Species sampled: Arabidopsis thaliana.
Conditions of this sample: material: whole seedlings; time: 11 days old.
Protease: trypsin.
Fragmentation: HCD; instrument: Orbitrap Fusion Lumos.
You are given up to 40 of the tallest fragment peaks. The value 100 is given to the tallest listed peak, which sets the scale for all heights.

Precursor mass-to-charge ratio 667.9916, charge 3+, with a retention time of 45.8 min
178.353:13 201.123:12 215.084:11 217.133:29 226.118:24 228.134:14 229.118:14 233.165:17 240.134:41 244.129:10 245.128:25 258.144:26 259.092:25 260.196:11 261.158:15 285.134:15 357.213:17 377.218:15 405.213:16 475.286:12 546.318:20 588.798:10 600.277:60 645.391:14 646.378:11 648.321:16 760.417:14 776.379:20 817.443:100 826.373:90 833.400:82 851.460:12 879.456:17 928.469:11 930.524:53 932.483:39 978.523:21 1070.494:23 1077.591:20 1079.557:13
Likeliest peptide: HFSLDPEPFVGGAGESDIK
Certainty: confident
Chemical formula: C90H132N22O30; Theoretical neutral mass: 2000.9480 Da; Error: +2.5 ppm; Order taken from the database: H1-F2, S3-D5, P6-E7, P8-F9, G12-A13, G14-D17, I18-K19
Fragment assignments: 260.196 y2, 285.134 b2, 357.213 y3-H2O, 588.798 y12(2+), 600.277 b5, 648.321 y6, 776.379 y8, 826.373 b7, 833.400 y9, 1070.494 b9